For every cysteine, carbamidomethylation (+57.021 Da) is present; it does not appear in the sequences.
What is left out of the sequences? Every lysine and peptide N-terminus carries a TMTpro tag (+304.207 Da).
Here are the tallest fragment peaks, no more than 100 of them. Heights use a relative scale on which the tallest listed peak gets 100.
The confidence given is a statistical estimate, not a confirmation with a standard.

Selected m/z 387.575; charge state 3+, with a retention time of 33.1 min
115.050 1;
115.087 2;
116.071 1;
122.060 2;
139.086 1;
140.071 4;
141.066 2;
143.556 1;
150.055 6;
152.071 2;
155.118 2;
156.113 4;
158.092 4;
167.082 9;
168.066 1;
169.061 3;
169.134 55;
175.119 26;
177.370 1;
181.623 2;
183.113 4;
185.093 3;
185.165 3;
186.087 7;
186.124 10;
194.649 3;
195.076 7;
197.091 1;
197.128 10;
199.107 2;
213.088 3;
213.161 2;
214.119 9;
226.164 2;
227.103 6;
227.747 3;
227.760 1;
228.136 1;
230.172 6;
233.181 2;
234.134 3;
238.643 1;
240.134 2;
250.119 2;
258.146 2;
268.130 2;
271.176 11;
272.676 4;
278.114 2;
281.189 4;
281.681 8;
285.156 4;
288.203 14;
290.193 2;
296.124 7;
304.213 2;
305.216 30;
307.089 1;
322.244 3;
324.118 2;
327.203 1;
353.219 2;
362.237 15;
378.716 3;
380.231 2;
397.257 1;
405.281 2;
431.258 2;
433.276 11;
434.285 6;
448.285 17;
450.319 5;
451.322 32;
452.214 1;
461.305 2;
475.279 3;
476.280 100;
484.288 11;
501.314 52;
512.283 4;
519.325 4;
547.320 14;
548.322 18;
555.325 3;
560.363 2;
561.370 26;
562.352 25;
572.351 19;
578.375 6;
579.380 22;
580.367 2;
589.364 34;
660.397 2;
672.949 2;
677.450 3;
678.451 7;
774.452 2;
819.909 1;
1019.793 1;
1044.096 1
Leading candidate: GNLANVIR
Match confidence: high
Mods: only the fixed ones
Elemental formula: C44[13C]7H90N14[15N]2O14
Calculated monoisotopic mass: 1159.6998 Da
Backbone bonds with an ion: 7 of 7
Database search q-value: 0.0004
Observed mass: 1159.703 Da
Stretches of unproven order: none
Annotation: y1-17 = 158.09; y1 = 175.12; internal VI-28 = 185.17; internal AN = 186.09; internal NV-28 = 186.12; internal VI = 213.16; internal NV = 214.12; internal NL = 228.14; y2-17 = 271.18; internal ANV = 285.16; y2 = 288.20; cleaved tag = 305.22; internal NVI = 327.20; b1 = 362.24; a2 = 448.29; b2 = 476.28; y4-17 = 484.29; y4 = 501.31; y5-17 = 555.33; a3 = 561.37; y5 = 572.35; b3 = 589.36; b4 = 660.40; b5 = 774.45

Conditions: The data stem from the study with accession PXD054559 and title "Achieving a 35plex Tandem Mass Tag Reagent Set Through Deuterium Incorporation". The biological source of the sample is Homo sapiens. The sample: material: cells. The proteins had been digested by trypsin. Fragmentation = HCD.